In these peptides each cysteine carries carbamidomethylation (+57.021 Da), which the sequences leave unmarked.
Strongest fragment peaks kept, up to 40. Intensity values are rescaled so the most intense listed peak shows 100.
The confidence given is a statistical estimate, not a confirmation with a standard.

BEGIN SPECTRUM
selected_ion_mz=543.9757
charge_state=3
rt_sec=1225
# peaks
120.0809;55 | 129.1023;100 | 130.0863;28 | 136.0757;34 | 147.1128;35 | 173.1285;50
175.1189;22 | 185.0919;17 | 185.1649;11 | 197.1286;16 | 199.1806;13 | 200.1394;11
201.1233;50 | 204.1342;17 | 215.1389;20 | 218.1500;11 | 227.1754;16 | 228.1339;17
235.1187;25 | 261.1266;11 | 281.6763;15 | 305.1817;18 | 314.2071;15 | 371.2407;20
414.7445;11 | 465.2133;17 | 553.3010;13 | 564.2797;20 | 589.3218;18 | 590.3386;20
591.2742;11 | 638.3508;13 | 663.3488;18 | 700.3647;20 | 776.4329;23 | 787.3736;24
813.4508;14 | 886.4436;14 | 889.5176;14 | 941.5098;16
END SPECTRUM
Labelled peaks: imm. F = 120.0809, y1-H2O = 129.1023, y1-NH3 = 130.0863, y1 = 147.1128, y2-H2O = 200.1394, y2-NH3 = 201.1233, y2 = 218.1500, y3 = 305.1817, y5 = 553.3010, y10++ = 589.3218, b5 = 590.3386, y6 = 700.3647, y7 = 813.4508, y8 = 941.5098
Candidate: KINPHVQIFTFSAK (99%)
Mods: none; Formula: C77H120N20O19; Mass error: +0.9 ppm; Backbone bonds with an ion: 9 of 13; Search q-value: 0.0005; Protein: Hydrogenase accessory protein HypB (hypB, B5Y922)

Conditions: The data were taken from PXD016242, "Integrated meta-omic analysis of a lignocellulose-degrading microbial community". Recorded for this sample: organism: SEM1b microbial consortium (Ruminiclostridium thermocellum, Coprothermobacter proteolyticus, Methanothermobacter thermautotrophicus and others); material: cells from culture; medium: spruce cellulose medium; time: 13 h. Digestion protease: trypsin. Acquisition details: instrument Q Exactive, fragmentation HCD.